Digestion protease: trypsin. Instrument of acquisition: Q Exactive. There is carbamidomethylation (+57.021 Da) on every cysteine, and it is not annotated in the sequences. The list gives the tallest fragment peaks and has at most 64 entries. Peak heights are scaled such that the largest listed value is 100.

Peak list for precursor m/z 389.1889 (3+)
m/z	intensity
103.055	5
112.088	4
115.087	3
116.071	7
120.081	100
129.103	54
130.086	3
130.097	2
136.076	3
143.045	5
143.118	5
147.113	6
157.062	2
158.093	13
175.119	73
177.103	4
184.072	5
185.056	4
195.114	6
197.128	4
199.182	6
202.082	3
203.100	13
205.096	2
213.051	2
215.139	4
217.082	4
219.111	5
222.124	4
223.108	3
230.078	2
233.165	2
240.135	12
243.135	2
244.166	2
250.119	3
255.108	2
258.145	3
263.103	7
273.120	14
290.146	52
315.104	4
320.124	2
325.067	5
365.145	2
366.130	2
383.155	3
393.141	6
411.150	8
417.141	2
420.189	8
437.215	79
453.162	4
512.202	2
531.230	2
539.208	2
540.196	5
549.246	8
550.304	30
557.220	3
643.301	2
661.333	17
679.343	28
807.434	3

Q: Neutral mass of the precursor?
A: Applying (m/z − 1.00728) × 3 yields 1164.545 Da.

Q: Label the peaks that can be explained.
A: {"175.119": "y1", "290.146": "y2", "437.215": "y3", "219.111": "y3 2+", "550.304": "y4", "679.343": "y5", "807.434": "y6", "230.078": "b2", "158.093": "y1-NH3", "273.120": "y2-NH3", "420.189": "y3-NH3", "661.333": "y5-H2O", "213.051": "b2-NH3", "202.082": "a2", "215.139": "int(EL-CO)", "240.135": "int(EK-H2O)", "243.135": "int(EL)", "258.145": "int(EK)", "263.103": "int(FD)", "112.088": "imm(R-NH3)", "120.081": "imm(F)"}

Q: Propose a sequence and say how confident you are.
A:
* NDEKELFDR, probability 99%

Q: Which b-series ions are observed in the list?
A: b2.

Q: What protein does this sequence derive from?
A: Phosphoglucomutase (HMPREF9195_01812, A0AA87NTH3, Treponema medium), residues 33 to 41.

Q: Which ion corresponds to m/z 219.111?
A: m/z 219.111 = y3 2+; the last 3 residues (FDR), charge 2+.